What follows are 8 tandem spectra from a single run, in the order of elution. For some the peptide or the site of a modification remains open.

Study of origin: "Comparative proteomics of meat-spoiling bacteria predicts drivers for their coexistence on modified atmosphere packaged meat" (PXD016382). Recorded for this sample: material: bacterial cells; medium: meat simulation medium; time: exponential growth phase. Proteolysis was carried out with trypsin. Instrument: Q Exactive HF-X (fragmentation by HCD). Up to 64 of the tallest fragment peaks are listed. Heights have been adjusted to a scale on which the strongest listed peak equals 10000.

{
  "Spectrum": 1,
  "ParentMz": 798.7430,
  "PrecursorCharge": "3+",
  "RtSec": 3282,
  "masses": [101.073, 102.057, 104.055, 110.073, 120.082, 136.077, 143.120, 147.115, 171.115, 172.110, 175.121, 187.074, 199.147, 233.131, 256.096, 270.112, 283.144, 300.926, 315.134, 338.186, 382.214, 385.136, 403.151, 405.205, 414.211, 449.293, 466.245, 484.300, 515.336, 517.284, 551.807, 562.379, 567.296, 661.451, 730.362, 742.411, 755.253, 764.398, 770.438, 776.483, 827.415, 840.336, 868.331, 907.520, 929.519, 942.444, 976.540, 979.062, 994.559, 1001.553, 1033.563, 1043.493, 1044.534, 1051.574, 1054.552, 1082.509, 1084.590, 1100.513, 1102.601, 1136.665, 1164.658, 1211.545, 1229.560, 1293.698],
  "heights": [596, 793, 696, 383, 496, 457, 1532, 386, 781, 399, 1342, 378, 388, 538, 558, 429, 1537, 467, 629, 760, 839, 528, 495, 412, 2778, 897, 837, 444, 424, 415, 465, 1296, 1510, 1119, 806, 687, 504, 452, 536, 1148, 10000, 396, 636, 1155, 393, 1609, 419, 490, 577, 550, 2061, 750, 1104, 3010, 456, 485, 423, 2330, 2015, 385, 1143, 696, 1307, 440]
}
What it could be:
1. VVLHLVDMSGIEGTDPYTQYR with an M+1 precursor (99%)
Modified residues: none
Calculated monoisotopic mass: 2392.1733 Da
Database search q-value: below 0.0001
Fragment annotation:
101.07 immonium Q
102.06 immonium E
104.06 immonium M
110.07 immonium H
136.08 immonium Y
143.12 GI-CO internal
171.12 GI internal
175.12 y1
187.07 EG internal
199.15 b2
338.19 y2
403.15 EGTD internal
405.21 y6-H2O(2+)
414.21 y6(2+)
449.29 b4
466.25 y3
517.28 b10-H2O(2+)
562.38 b5
567.30 y4
661.45 b6
730.36 y5
776.48 b7
827.42 y6
907.52 b8
942.44 y7
976.54 b9-H2O
994.56 b9
1033.56 b10-H2O
1043.49 y8
1051.57 b10
1082.51 y9-H2O
1100.51 y9
1136.67 a11
1164.66 b11
1211.55 y10-H2O
1229.56 y10
1293.70 b12

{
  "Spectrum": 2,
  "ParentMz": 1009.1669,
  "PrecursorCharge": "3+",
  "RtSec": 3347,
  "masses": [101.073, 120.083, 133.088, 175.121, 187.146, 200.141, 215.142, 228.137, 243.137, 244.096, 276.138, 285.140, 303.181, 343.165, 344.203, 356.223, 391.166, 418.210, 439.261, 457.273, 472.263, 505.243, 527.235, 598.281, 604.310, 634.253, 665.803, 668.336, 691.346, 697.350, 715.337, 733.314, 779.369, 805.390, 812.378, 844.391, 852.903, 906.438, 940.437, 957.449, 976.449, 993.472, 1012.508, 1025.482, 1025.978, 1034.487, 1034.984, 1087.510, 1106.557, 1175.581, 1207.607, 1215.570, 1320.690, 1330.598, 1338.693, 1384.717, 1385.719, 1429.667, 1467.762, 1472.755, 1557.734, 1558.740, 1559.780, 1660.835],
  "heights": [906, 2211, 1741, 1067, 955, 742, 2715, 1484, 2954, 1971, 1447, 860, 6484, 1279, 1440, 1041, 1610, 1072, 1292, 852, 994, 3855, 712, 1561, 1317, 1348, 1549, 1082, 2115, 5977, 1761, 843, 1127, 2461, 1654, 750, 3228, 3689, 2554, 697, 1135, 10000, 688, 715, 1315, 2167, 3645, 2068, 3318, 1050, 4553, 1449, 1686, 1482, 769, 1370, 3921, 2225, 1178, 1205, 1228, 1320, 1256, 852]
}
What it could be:
1. HFNQAVDQFQDVQFLTISTNSVSDQR with an M+1 precursor (99%)
Modified residues: none
Calculated monoisotopic mass: 3023.4373 Da
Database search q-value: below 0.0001
Fragment annotation:
101.07 immonium Q
120.08 immonium F
175.12 y1
187.15 LT-CO internal
200.14 VQ-CO internal
215.14 LT internal
228.14 VQ internal
244.10 DQ internal
276.14 QF internal
285.14 b2
303.18 y2
343.17 VDQ internal
391.17 DQF internal
418.21 y3
505.24 y4
598.28 b5
604.31 y5
665.80 b11(2+)
691.35 y6
697.35 b6
715.34 b12(2+)
779.37 b13(2+)
805.39 y7
812.38 b7
844.39 b14-NH3(2+)
852.90 b14(2+)
906.44 y8
940.44 b8
976.45 y9-NH3
993.47 y9
1087.51 b9
1106.56 y10
1207.61 y11
1215.57 b10
1320.69 y12
1330.60 b11
1429.67 b12
1467.76 y13
1557.73 b13
1558.74 b13 iso1

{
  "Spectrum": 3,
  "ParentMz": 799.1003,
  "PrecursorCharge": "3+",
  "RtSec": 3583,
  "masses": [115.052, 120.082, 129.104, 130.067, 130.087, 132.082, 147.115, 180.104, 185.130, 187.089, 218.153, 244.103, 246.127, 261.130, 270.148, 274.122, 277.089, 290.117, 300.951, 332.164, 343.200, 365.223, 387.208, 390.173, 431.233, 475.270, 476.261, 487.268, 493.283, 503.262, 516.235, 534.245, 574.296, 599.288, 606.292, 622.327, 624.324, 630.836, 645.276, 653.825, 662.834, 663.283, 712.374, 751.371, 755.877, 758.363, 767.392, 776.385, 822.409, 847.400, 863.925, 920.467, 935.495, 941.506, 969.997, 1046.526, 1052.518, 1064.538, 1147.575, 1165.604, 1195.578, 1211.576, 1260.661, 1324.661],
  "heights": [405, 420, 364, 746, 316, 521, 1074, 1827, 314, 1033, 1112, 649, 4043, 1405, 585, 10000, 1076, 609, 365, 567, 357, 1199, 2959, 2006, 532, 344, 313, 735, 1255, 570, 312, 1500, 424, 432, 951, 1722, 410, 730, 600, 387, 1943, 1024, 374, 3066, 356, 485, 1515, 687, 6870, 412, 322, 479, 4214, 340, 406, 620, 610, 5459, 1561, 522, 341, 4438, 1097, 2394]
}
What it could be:
1. IAGTLVITDEYYLGFIHPSQR with an M+2 precursor (45%)
Fragment annotation:
120.08 immonium F
185.13 b2
343.20 b4
487.27 y4
624.32 y5
941.51 y8

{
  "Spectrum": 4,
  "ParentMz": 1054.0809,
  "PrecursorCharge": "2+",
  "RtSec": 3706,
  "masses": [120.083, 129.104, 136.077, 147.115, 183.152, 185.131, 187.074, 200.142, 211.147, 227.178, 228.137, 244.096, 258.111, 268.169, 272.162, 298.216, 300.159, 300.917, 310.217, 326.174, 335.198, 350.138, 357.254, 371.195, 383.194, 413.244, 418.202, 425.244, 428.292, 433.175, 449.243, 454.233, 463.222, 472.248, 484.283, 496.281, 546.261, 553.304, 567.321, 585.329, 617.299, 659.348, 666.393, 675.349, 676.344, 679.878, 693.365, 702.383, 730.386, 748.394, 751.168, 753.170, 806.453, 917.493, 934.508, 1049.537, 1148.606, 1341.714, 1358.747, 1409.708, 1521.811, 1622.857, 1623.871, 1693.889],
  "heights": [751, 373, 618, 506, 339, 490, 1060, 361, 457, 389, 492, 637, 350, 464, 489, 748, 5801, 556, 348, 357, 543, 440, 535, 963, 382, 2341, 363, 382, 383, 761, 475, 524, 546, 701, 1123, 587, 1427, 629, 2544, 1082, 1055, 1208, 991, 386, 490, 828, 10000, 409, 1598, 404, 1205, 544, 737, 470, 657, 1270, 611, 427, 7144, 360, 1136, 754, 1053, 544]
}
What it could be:
1. DALLATYPLVDQIPFNSTK with an M+1 precursor (99%)
Modified residues: none
Calculated monoisotopic mass: 2105.1045 Da
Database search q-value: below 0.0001
Fragment annotation:
120.08 immonium F
129.10 y1-H2O
136.08 immonium Y
147.12 y1
183.15 PL-CO internal
185.13 AL internal
187.07 b2
211.15 PL internal
227.18 LL internal
244.10 DQ internal
272.16 a3
298.22 ALL internal
300.16 b3
310.22 PLV internal
335.20 y3
413.24 b4
425.24 PLVD internal
449.24 y4
454.23 DQIP internal
484.28 b5
553.30 PLVDQ internal
567.32 b6-H2O
585.33 b6
666.39 PLVDQI internal
675.35 y6-H2O
676.34 y6-NH3
679.88 y12(2+)
693.37 y6
730.39 b7-H2O
748.39 b7
806.45 y7
917.49 y8-NH3
934.51 y8
1049.54 y9
1148.61 y10
1341.71 y12-NH3
1358.75 y12
1521.81 y13
1622.86 y14
1623.87 y14 iso1
1693.89 y15

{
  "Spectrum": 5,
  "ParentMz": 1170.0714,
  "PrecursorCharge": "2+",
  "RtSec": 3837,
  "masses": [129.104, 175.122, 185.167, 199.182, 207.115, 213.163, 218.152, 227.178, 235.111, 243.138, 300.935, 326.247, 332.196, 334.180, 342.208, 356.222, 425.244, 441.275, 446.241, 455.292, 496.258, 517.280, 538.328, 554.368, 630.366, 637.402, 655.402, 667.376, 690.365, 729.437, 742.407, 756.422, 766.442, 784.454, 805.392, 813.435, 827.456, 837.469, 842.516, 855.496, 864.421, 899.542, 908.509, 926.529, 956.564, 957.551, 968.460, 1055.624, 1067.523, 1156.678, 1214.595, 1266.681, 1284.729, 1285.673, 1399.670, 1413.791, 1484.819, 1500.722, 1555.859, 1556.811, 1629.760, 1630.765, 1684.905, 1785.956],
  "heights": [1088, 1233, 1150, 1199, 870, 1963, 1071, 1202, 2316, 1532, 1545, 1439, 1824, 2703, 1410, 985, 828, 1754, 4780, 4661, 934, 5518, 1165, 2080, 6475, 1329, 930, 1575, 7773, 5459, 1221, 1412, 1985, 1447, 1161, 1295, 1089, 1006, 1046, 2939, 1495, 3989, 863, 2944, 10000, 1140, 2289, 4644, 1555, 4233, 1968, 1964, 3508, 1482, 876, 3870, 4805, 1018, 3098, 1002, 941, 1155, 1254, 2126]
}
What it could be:
1. SFVLN[+0.9840]FETNAFVYDPEFAAR with an M+1 precursor (90%)
Modified residues: deamidation on N5
Calculated monoisotopic mass: 2337.0954 Da
Fragment annotation:
175.12 y1
207.12 a2
235.11 b2
334.18 b3
690.37 y6
805.39 y7
968.46 y8
1067.52 y9
1214.60 y10
1399.67 y12
1500.72 y13
1629.76 y14
1630.77 b14-H2O

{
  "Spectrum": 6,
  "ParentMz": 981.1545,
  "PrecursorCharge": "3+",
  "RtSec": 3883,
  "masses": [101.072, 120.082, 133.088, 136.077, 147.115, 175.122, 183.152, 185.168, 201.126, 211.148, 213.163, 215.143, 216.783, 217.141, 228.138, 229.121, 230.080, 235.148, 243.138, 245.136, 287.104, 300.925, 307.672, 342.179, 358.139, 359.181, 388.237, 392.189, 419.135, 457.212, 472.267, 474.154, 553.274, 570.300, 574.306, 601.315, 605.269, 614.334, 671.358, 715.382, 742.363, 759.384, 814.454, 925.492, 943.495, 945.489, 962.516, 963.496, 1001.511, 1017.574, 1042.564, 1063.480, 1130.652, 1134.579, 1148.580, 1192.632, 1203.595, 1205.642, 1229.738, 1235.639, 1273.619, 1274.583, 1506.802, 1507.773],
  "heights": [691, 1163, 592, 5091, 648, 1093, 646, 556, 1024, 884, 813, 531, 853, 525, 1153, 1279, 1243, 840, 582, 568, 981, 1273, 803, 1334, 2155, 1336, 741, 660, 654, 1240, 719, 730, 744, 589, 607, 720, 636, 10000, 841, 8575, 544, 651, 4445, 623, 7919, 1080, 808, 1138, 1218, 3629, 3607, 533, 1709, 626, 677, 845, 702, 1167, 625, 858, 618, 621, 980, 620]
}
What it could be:
1. LMNLEASLEFLNDDEYVEVTPENVR with an M+2 precursor (95%)
Modified residues: none
Calculated monoisotopic mass: 2938.3906 Da
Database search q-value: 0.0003
Fragment annotation:
120.08 immonium F
136.08 immonium Y
175.12 y1
201.13 SL internal
215.14 LE-CO internal
217.14 a2
228.14 NL internal
229.12 VE internal
230.08 ND internal
243.14 LE internal
245.14 b2
307.67 y5(2+)
359.18 b3
388.24 y3
392.19 EYV internal
472.27 b4
474.15 NDDE internal
601.32 b5
614.33 y5
715.38 y6
742.36 b7-NH3
759.38 b7
814.45 y7
925.49 y8-H2O
943.50 y8
1001.51 b9
1042.56 y9
1148.58 b10
1205.64 y10

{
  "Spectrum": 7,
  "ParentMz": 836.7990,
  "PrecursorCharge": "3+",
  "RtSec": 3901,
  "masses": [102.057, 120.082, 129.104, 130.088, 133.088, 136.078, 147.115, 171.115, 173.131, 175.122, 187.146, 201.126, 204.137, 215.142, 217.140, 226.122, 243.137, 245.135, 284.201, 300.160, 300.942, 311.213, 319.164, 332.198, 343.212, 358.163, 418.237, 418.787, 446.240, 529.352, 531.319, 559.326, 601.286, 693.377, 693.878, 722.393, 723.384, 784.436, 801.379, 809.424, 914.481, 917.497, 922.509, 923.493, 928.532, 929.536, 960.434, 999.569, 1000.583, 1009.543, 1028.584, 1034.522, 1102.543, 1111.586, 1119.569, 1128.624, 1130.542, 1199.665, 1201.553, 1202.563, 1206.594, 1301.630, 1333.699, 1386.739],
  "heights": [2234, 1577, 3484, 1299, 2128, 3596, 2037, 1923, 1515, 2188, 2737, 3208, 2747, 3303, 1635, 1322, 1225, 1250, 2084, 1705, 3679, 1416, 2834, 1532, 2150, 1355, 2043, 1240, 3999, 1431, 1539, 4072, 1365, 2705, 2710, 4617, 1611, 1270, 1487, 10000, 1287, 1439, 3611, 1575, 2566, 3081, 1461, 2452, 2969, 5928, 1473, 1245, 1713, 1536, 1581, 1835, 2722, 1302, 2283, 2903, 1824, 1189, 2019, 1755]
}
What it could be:
1. LGISTIKWELEDLSLSYLNQGK with an M+1 precursor (99%)
Modified residues: none
Calculated monoisotopic mass: 2506.3319 Da
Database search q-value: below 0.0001
Fragment annotation:
102.06 immonium E
129.10 y1-H2O
130.09 y1-NH3
136.08 immonium Y
147.12 y1
171.12 b2
204.14 y2
284.20 b3
332.20 y3
358.16 LED internal
446.24 y4
559.33 y5
693.38 b12(2+)
693.88 b12(2+) iso1
722.39 y6
784.44 b14-H2O(2+)
809.42 y7
922.51 y8
1009.54 y9
1028.58 b9

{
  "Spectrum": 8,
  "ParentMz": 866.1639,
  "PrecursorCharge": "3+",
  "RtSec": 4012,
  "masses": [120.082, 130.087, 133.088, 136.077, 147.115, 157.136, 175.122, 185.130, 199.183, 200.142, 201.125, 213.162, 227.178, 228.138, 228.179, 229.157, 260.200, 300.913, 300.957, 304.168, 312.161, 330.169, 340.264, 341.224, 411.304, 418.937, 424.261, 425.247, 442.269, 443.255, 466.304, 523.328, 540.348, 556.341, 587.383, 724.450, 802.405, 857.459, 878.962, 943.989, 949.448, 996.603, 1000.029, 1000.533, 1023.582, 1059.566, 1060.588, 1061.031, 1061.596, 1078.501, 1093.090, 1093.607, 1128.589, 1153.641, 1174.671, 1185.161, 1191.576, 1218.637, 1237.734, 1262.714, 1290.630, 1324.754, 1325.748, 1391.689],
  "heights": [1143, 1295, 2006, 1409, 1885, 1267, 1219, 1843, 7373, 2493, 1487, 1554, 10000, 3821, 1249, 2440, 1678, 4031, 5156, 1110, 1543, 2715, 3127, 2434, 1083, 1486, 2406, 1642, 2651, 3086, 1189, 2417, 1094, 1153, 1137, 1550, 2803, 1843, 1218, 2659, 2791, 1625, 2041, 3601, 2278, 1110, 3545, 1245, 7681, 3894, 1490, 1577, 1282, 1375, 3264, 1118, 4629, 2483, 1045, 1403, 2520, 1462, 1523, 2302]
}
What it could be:
1. LIIASVLEM[+15.9949]GDLSTIDALHLDVIK with an M+1 precursor (99%)
Modified residues: oxidation on M9
Calculated monoisotopic mass: 2594.4241 Da
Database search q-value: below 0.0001
Fragment annotation:
130.09 y1-NH3
147.12 y1
199.18 a2
227.18 b2
260.20 y2
312.16 TID-H2O internal
330.17 TID internal
340.26 b3
411.30 b4
587.38 y5
724.45 y6
878.96 y16(2+)
1000.03 y18(2+)
1000.53 y18(2+) iso1
1023.58 y9
1061.60 b20(2+)
1093.09 y20(2+)
1128.59 y21(2+)
1185.16 y22(2+)
1237.73 y11
1324.75 y12
1325.75 y12 iso1